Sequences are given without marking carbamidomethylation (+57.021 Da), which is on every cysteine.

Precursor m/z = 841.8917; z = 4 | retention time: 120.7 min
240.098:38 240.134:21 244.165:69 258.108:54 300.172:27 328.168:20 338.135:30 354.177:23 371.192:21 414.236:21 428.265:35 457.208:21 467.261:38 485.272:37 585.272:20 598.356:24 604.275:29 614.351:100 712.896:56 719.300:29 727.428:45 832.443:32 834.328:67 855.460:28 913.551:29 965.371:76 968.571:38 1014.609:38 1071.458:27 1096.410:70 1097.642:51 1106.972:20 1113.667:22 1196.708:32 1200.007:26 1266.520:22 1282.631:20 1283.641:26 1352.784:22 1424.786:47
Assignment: AGALTAIEQINAAGGANGNKFEAVMMDDACEPK
Posterior probability: 90%
Modifications: only the fixed ones | Formula: C140H226N40O50S3 | Precursor error: -4.7 ppm | Matched intensity: 37% | Bonds covered: 11 of 32 | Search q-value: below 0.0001 | Precursor neutral mass: 3363.538 Da | Residues whose order the peaks leave open: A1-T5, E8-Q9, I10-E22, A23-V24, A29-E31, P32-K33
Marked peaks: 965.371 -> y8; 1096.410 -> y9; 244.165 -> y2; 834.328 -> y7; 467.261 -> b6-H2O; 485.272 -> b6; 719.300 -> y6; 604.275 -> y5; 855.460 -> b9; 598.356 -> b7; 1266.520 -> y11; 371.192 -> IEQ internal; 414.236 -> b5
Likely also present: QEPMVEQLLPLAADK [z=2] - 258.108 -> b2; 585.272 -> b5; 614.351 -> y6; 968.571 -> y9; 1424.786 -> y13

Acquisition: organism=Cupriavidus metallidurans CH34. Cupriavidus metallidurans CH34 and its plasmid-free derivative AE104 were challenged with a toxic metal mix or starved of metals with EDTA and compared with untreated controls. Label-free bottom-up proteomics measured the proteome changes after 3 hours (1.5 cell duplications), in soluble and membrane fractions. Sample details: medium: Tris-buffered mineral salt medium with sodium gluconate. Proteins were proteolysed with trypsin. Instrument = Orbitrap Exploris 480; fragmentation = HCD.